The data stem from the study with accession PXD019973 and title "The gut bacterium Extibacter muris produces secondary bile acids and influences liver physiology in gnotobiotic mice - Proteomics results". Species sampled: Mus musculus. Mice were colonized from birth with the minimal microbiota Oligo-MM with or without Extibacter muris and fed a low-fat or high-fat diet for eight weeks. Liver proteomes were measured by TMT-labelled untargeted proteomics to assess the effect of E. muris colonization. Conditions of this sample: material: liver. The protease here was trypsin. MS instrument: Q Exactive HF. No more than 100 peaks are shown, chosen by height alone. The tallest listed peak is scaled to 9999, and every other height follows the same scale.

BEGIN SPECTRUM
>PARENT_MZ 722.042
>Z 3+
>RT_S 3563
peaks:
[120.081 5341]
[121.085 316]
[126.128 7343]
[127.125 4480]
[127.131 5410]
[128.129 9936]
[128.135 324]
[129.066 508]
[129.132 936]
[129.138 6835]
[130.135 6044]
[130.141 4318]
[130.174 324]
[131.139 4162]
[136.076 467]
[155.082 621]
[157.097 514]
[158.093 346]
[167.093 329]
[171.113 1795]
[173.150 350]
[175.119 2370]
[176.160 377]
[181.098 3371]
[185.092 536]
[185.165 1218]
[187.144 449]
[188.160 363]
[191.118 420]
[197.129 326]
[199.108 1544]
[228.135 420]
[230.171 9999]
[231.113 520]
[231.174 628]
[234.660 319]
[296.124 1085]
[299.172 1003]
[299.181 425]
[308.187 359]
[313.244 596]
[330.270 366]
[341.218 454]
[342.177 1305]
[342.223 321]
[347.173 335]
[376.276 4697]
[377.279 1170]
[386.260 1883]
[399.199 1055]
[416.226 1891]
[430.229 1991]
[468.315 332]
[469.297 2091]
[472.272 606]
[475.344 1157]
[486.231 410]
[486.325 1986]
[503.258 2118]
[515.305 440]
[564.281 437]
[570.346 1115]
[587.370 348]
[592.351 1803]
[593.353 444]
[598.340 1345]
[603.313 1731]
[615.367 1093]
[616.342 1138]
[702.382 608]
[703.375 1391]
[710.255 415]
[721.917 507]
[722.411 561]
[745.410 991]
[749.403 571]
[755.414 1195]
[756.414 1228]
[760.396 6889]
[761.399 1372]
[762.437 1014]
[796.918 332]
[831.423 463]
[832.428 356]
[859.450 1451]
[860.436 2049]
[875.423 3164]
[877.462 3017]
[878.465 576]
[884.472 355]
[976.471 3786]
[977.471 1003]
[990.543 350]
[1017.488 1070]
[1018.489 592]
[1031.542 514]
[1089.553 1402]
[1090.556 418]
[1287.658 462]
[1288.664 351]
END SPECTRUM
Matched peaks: 175.119 y1, 416.226 y4, 503.258 y5, 616.342 y6, 703.375 y7, 760.396 y8, 875.423 y9, 976.471 y10, 1089.553 y11, 1287.658 y13, 486.325 b2, 615.367 b3, 308.187 b3^2+, 762.437 b4, 877.462 b5, 158.093 y1-NH3, 342.177 y3-NH3, 399.199 y4-NH3, 486.231 y5-NH3, 468.315 b2-H2O, 469.297 b2-NH3, 234.660 b2-H2O^2+, 598.340 b3-NH3, 299.181 b3-H2O^2+, 745.410 b4-NH3, 859.450 b5-H2O, 860.436 b5-NH3, 430.229 b5-H2O^2+, 587.370 a3, 155.082 internal-GP, 157.097 internal-PS-CO, 171.113 internal-PT-CO, 181.098 internal-PT-H2O, 185.092 internal-PS, 199.108 internal-PT, 749.403 internal-K(tmt)EFD, 120.081 imm. F, 230.171 cleaved tag, 126.128 tag reporter, 127.125 tag reporter, 127.131 tag reporter, 128.129 tag reporter, 128.135 tag reporter, 129.132 tag reporter, 129.138 tag reporter, 130.135 tag reporter, 130.141 tag reporter, 131.139 tag reporter, 121.085 imm. F isotope, 231.174 cleaved tag isotope, 761.399 y8 isotope, 878.465 b5 isotope, 977.471 y10 isotope, 1090.556 y11 isotope, 1288.664 y13 isotope
Interpretation: QK(tmt)EFDPTITDGSLSGPSR
ID confidence: 99%
Next best: nothing close
Modified residues: a TMT 6/10/11-plex tag on K2 | Chemical formula: C90[13C]4H151N24[15N]O33 | Calculated monoisotopic mass: 2163.1011 Da | Species: Mus musculus | Measured neutral mass: 2163.104 Da | Residues whose order the peaks leave open: Q1-K2, P6-T7, G15-S17